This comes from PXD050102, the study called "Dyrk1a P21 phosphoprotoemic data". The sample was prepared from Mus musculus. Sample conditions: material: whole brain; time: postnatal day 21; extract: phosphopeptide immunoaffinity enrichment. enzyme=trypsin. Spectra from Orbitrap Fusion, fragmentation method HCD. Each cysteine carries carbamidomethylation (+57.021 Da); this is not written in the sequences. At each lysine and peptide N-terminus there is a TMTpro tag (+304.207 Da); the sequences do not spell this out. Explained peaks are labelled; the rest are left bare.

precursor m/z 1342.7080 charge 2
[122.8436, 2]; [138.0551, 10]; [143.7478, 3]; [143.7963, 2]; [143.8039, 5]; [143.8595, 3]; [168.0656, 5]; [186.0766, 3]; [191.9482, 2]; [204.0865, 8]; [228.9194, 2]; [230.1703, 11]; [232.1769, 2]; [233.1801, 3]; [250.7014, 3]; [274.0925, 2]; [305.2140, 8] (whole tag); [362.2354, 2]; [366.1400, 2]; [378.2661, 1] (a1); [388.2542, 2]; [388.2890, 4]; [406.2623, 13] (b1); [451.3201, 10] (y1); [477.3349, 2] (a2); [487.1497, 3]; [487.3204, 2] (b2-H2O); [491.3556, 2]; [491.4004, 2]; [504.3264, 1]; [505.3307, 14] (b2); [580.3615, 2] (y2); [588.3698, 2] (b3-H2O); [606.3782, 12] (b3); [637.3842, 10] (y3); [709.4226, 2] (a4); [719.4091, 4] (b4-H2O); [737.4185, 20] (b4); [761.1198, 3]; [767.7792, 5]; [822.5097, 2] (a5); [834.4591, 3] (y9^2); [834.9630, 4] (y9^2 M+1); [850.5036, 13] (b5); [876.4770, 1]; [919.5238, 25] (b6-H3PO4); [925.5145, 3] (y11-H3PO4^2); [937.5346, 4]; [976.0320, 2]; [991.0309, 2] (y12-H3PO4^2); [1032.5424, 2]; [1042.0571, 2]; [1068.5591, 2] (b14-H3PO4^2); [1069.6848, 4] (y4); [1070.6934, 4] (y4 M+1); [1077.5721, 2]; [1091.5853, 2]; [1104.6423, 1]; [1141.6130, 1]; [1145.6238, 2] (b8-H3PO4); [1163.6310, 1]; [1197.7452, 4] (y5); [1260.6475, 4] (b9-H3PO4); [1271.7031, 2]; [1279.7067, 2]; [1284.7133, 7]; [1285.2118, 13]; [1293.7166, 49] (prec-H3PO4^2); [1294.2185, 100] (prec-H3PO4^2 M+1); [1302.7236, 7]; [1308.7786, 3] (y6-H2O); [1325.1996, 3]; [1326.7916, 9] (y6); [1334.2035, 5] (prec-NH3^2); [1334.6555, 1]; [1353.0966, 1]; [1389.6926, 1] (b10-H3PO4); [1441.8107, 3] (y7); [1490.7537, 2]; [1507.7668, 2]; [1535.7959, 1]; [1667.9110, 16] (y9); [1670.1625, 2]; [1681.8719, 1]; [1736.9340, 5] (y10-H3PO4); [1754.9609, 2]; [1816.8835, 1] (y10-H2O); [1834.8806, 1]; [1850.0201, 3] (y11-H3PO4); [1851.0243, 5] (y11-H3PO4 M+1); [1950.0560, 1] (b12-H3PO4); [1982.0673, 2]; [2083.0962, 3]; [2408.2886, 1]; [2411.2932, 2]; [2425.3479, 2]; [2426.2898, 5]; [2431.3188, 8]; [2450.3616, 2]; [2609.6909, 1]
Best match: TVTMIS[+79.9663]PEDEQKGEK, 99%
Mods: phosphorylation on S6
Formula: C94[13C]21H194N21[15N]6O40PS
Precursor error: +2.0 ppm
Matched intensity: 68%
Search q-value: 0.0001